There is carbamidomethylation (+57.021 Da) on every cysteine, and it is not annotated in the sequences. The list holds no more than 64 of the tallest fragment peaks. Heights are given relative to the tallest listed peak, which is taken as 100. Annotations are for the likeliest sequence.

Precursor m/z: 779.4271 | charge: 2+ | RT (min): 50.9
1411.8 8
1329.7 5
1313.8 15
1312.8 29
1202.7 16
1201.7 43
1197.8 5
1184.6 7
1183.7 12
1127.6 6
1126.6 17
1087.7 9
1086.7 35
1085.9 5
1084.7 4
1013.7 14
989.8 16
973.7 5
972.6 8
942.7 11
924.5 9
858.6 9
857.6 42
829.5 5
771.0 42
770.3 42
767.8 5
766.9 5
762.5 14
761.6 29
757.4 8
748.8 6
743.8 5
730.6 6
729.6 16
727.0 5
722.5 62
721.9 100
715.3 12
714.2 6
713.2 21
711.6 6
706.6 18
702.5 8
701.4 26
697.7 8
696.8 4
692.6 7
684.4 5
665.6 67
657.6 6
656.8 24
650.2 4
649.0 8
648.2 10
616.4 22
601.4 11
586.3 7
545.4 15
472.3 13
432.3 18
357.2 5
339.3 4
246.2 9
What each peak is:
246.2 y2
432.3 y4
545.4 y5
616.4 y6
729.6 y7
857.6 y8
972.6 y9
1086.7 y10
1201.7 y11
601.4 y11++
1329.7 y12
665.6 y12++
721.9 y13++
472.3 b4
586.3 b5
701.4 b6
829.5 b7
942.7 b8
1013.7 b9
1126.6 b10
1183.7 b11
1312.8 b12
1411.8 b13
706.6 b13++
711.6 y7-H2O
339.3 b3-H2O
684.4 b6-NH3
924.5 b8-H2O
770.3 p-H2O++
702.5 b6 iso1
730.6 y7 iso1
858.6 y8 iso1
973.7 y9 iso1
1087.7 y10 iso1
1127.6 b10 iso1
1202.7 y11 iso1
1313.8 b12 iso1
First choice: DLKDNDKLALGEVK
Confidence: 50%
Other possibilities: DLKDNDKIALGEVK, 50%

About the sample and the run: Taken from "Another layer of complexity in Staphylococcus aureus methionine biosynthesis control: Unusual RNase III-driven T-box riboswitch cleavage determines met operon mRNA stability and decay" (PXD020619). The sample was taken from Staphylococcus aureus subsp. aureus str. Newman. Experimental condition: strain: Newman; material: cells; medium: chemically defined medium without methionine; treatment: methionine addition after methionine deprivation; dose: 10 mM methionine; time: 240 min after methionine addition; method: Orbitrap Elite, label-free. The peptides come from proteins digested with trypsin. MS2 fragmentation method: CID. Fragment tolerance: 0.5 m/z.